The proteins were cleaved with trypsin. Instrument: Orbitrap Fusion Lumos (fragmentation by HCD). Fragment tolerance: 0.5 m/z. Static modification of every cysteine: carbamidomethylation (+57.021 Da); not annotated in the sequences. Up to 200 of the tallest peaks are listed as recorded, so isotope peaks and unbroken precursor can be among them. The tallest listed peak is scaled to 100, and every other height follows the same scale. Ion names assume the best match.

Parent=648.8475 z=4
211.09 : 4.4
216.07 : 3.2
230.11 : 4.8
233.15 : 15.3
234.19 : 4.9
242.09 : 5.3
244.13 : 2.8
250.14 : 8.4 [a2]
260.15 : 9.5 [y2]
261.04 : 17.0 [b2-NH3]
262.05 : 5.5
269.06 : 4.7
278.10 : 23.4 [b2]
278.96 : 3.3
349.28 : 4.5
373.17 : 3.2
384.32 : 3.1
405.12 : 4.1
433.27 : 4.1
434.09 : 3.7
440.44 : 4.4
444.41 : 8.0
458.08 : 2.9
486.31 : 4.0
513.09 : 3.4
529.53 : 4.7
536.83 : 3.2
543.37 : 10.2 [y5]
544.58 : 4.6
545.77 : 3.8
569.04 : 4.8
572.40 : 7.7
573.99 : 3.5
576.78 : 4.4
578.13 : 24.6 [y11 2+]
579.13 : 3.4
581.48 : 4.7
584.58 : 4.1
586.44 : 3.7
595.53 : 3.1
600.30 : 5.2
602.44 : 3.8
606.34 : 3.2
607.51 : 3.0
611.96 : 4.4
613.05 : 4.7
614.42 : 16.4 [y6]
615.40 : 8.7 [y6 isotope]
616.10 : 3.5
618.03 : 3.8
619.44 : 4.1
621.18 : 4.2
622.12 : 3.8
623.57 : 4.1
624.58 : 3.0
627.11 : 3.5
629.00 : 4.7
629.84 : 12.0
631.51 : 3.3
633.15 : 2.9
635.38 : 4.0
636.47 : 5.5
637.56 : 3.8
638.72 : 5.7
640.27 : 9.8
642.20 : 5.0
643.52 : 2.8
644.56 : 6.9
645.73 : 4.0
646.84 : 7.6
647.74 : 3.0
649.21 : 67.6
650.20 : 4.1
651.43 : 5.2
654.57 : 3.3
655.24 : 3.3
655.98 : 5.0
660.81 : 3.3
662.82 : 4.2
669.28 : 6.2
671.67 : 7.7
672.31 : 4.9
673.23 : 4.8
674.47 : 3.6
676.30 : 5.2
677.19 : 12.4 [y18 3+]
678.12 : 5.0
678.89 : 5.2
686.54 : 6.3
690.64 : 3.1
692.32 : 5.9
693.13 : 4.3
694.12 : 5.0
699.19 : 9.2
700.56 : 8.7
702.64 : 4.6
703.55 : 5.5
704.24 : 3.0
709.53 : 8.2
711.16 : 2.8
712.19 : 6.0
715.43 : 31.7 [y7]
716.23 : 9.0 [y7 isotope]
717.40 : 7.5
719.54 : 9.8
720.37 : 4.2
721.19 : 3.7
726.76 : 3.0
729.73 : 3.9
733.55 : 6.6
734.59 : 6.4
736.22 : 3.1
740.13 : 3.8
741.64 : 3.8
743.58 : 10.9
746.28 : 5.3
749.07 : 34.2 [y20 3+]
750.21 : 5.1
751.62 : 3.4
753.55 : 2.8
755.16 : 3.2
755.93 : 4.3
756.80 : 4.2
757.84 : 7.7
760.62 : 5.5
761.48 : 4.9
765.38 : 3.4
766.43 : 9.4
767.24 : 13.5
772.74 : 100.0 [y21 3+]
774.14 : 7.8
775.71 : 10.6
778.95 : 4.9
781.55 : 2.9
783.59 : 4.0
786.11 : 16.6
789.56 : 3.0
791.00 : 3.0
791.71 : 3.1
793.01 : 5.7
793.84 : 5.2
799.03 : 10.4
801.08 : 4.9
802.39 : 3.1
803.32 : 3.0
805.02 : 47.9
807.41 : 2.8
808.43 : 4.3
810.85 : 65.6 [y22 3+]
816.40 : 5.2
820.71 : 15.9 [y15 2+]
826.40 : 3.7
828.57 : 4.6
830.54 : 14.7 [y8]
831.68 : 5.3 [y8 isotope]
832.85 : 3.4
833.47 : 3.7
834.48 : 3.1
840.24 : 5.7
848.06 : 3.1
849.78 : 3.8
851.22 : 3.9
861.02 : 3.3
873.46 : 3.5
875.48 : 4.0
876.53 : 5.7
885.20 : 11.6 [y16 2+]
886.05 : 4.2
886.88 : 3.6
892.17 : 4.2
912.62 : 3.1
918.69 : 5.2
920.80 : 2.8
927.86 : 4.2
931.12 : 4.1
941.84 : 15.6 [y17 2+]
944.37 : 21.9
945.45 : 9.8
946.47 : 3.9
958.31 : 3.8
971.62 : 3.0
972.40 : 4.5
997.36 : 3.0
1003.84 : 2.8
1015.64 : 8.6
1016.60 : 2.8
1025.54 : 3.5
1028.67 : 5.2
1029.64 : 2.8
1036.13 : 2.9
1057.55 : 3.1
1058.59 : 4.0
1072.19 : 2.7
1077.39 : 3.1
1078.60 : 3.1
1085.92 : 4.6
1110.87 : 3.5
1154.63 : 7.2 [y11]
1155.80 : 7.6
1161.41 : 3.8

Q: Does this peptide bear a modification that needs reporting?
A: No.

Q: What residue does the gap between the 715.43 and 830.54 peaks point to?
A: It works out to 115.11, which fits aspartate (D) (residue mass 115.03).

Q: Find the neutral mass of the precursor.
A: Computed: 2591.361 Da. Method: (m/z − 1.00728) × 4.

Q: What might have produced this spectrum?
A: {"YNATNFLEKNKDPLNDTAVALLK": "99%"}

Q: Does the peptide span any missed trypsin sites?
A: 2 missed, following K9 and K11.

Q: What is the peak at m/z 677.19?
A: The peak at m/z 677.19 is the ion y18 3+, which here means the last 18 residues (FLEKNKDPLNDTAVALLK), charge 3+.